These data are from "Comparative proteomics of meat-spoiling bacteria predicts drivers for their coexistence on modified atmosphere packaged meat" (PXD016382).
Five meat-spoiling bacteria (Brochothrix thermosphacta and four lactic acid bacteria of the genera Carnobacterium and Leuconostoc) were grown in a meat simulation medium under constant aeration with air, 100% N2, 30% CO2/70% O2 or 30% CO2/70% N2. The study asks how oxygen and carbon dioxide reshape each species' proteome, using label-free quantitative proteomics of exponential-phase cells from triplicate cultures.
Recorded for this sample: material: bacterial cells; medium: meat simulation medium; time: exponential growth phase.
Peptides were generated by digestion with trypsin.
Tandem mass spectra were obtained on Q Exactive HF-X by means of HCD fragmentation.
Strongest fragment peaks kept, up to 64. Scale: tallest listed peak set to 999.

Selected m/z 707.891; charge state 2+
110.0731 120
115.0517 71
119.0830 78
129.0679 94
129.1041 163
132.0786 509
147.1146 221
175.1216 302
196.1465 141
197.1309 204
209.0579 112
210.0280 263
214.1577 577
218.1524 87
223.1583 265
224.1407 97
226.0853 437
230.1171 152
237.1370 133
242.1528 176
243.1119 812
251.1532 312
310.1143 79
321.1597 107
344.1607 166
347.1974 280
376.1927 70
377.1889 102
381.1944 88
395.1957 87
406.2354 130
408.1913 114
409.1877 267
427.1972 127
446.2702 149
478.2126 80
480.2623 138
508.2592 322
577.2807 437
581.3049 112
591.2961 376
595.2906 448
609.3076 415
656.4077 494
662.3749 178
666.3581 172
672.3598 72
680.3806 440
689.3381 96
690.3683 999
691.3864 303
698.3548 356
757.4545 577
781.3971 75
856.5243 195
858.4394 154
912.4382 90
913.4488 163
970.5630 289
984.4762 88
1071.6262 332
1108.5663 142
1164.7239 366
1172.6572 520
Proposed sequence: NQTTNVTPIVAEK (confidence 0.99)
Formula: C60H103N17O22
Explained intensity: 31%
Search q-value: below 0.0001
Taxon: Leuconostoc gelidum
Neutral mass: 1413.767 Da
Residues the ladder does not order: N1-Q2, P8-I9, A11-E12
Interpreted peaks: 129.10 [y1-H2O], 147.11 [y1], 226.09 [b2-NH3], 243.11 [b2], 344.16 [b3], 347.20 [y3], 427.20 [b4-H2O], 446.27 [y4], 656.41 [y6], 757.45 [y7], 856.52 [y8], 970.56 [y9], 1071.63 [y10], 1172.66 [y11]